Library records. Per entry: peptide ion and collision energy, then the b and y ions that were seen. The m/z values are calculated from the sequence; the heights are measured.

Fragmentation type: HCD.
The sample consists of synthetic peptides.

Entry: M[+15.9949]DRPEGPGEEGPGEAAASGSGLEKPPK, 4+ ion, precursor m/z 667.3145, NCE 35
147.113	20	y1
171.113	6	y3++
244.166	23	y2
323.137	13	b5++
341.218	100	y3
419.171	26	b3
428.250	8	y8++
428.685	11	b8++
469.313	15	y4
493.206	13	b9++
499.263	16	y16+++
500.277	10	y10++
518.270	6	y17+++
535.796	11	y11++
571.314	13	y12++
598.356	14	y5
606.833	17	y13++
623.306	6	y20+++
645.266	27	b5
699.865	11	y15++
702.288	59	b6
748.391	47	y16++
768.461	12	y7
776.902	30	y17++
841.423	11	y18++
855.493	7	y8
856.362	22	b8
912.515	22	y9
985.404	15	b9
999.547	22	y10
1070.584	18	y11
1114.447	8	b10
1141.621	10	y12
1171.468	15	b11
1212.658	10	y13

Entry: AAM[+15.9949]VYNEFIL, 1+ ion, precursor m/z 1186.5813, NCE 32
143.081	3	b2
290.117	100	b3
389.185	35	b4
552.249	15	b5
666.292	7	b6
795.334	33	b7
942.403	6	b8

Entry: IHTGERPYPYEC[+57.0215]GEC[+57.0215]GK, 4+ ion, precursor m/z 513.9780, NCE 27
147.113	7	y1
204.134	8	y2
251.150	25	b2
275.618	5	y5++
347.685	2	b6++
351.182	1	b9+++
352.198	4	b3
355.633	24	y6++
364.165	24	y3
396.212	3	b7++
409.219	5	b4
420.155	3	y7++
448.551	1	b11+++
477.743	100	b8++
493.208	12	y4
526.270	53	b9++
550.229	80	y5
607.801	79	b10++
672.323	55	b11++
710.260	63	y6
752.338	2	b12++
780.849	2	b13++
839.302	13	y7
845.370	1	b14++
954.479	8	b8
1002.366	1	y8

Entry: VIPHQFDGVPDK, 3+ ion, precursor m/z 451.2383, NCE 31
147.113	17	y1
180.100	1	y3++
213.160	20	b2
262.140	15	y2
359.193	100	y3
458.261	2	y4
515.282	13	y5
521.751	42	y9++
570.278	39	y10++
626.820	1	y11++
630.309	4	y6
777.378	13	y7
894.447	1	b8
905.436	19	y8
1042.495	3	y9

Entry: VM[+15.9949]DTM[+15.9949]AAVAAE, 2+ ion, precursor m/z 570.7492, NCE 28
148.060	94	y1
219.098	100	y2
247.111	3	b2
290.135	28	y3
362.138	2	b3
389.203	9	y4
460.240	2	y5
463.186	3	b4
531.277	1	y6
610.221	7	b5
681.258	31	b6
752.295	86	b7
851.364	37	b8
894.387	4	y9
922.401	16	b9
993.438	3	b10